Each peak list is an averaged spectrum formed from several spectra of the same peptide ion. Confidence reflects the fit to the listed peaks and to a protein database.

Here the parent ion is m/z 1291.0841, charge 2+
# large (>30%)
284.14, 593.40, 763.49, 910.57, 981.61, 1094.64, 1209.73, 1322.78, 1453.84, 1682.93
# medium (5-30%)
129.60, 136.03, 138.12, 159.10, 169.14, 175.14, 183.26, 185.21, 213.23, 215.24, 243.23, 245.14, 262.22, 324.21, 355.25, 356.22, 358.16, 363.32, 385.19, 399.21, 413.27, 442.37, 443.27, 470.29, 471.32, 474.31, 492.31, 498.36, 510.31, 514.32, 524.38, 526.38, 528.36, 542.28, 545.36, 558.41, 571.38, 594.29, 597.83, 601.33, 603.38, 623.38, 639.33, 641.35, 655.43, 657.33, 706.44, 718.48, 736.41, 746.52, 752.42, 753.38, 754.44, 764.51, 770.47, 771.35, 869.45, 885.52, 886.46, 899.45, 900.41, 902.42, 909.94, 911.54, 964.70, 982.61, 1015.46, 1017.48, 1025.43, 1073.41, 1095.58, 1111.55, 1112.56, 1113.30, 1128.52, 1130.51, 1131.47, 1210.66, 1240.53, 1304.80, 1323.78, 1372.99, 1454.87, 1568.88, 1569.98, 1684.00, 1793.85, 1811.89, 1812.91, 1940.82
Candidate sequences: {"LEDPADEENDMLDLAFGLTETSR": 0.99}
Mods: none
Calculated mass: 2580.1537 Da
Share of listed intensity explained: 70%
Residues the ladder does not order: L1-E2, P4-A5
Fragment assignments: [(175.14, "y1"), (215.24, "a2"), (243.23, "b2"), (245.14, "y2-NH3"), (262.22, "y2"), (358.16, "b3"), (363.32, "y3"), (474.31, "y4-H2O"), (492.31, "y4"), (498.36, "a5"), (526.38, "b5"), (593.40, "y5"), (594.29, "y5 iso1"), (623.38, "b6-H2O"), (641.35, "b6"), (706.44, "y6"), (718.48, "y13-H2O++"), (746.52, "y7-NH3"), (752.42, "b7-H2O"), (753.38, "b7-NH3"), (763.49, "y7"), (764.51, "y7 iso1"), (770.47, "b7"), (899.45, "b8"), (900.41, "b8 iso1"), (910.57, "y8"), (911.54, "y8 iso1"), (981.61, "y9"), (982.61, "y9 iso1"), (1094.64, "y10"), (1095.58, "y10 iso1"), (1111.55, "b10-NH3"), (1112.56, "y20++"), (1128.52, "b10"), (1209.73, "y11"), (1210.66, "y11 iso1"), (1304.80, "y12-H2O"), (1322.78, "y12"), (1323.78, "y12 iso1"), (1453.84, "y13"), (1454.87, "y13 iso1"), (1568.88, "y14"), (1569.98, "y14 iso1"), (1682.93, "y15"), (1684.00, "y15 iso1"), (1793.85, "y16-H2O"), (1811.89, "y16"), (1812.91, "y16 iso1")]

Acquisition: Sample: Zea mays. The data were collected using HCD fragmentation. Fragments were measured at unit resolution, so match them within 0.5 m/z.